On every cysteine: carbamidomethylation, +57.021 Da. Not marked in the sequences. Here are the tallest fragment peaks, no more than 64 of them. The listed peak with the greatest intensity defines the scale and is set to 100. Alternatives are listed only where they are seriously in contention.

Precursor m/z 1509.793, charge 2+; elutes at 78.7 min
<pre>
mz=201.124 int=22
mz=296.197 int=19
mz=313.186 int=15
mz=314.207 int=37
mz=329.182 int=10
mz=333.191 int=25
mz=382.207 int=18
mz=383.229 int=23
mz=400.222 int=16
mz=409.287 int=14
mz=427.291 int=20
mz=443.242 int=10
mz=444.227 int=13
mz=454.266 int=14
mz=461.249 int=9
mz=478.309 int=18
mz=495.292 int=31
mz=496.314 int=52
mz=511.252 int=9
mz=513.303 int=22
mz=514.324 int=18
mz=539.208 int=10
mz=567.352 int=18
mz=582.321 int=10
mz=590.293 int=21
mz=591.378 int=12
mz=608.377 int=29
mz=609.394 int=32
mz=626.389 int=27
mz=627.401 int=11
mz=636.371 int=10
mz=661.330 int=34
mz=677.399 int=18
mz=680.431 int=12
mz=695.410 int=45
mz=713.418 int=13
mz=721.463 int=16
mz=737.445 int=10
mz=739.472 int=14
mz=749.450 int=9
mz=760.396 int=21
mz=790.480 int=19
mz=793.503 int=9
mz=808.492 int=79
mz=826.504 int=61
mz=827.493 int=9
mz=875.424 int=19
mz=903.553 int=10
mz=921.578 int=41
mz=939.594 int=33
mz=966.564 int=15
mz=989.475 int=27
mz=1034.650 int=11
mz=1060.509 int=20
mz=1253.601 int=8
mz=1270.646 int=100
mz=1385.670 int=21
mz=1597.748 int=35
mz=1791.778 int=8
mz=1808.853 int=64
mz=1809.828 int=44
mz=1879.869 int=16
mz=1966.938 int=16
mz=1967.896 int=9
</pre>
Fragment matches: y2 +WK 333.191, y3 +Q 461.249, y4 +E 590.293, y5 +A 661.330, y6 +V 760.396, y7 +D 875.424, y8 +N 989.475, y9 +A 1060.509, y11 +PL 1270.646, y12 +D 1385.670, y14 +PD 1597.748, y16 +PN 1808.853, y17 +A 1879.869, y18 +S 1966.938, b2 +TV 201.124, b3 +L 314.207, b4 +L 427.291, b5 +S 514.324, b6 +I 627.401, b8 +QA 826.504, b9 +L 939.594, y3-H2O 443.242, y3-NH3 444.227, y11-NH3 1253.601, b3-H2O 296.197, b4-H2O 409.287, b5-H2O 496.314, b6-H2O 609.394, b7-H2O 737.445, b8-H2O 808.492, b9-H2O 921.578, b10-H2O 1034.650, internal IQA 313.186, internal SIQ 329.182, internal SIQA 400.222, internal PLAND 511.252, internal PNPDD 539.208
Candidate: TVLLSIQALLSAPNPDDPLANDVAEQWK - firm, 99%
Mods: none
Bond coverage: 21 of 27
Protein's organism: Homo sapiens

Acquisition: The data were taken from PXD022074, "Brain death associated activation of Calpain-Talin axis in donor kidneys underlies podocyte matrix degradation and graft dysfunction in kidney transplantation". Sample from Homo sapiens. Proteins were digested with trypsin. The data come from Q Exactive HF.